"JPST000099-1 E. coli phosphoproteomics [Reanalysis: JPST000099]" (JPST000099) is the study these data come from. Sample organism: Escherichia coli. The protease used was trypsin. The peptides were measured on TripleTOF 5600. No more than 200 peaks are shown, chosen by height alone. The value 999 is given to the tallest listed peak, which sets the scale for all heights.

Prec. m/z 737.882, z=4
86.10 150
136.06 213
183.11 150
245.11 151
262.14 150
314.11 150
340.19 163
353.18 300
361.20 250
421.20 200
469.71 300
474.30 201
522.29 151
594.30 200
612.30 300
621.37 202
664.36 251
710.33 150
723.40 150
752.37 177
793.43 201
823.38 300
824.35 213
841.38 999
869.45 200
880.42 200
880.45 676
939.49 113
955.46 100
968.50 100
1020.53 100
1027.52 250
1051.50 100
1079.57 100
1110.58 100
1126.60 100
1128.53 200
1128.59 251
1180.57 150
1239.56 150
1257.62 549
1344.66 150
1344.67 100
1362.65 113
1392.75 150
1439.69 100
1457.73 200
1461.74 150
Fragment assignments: [(262.14, "y2"), (361.20, "y3"), (474.30, "y4"), (664.36, "y5"), (793.43, "y6"), (880.45, "y7"), (1027.52, "y8"), (1257.62, "y10"), (1457.73, "y12"), (723.40, "b8"), (1439.69, "y12-H2O"), (939.49, "y16-H2O++"), (340.19, "int. PLE"), (86.10, "imm L/I")]
Best match: IVPPSASATNDPLEVTVETFSEW[+3.9949]IVDK
Match probability: 40%
Lower-ranked matches: something unlisted (60%)
Neutral mass: 2947.499 Da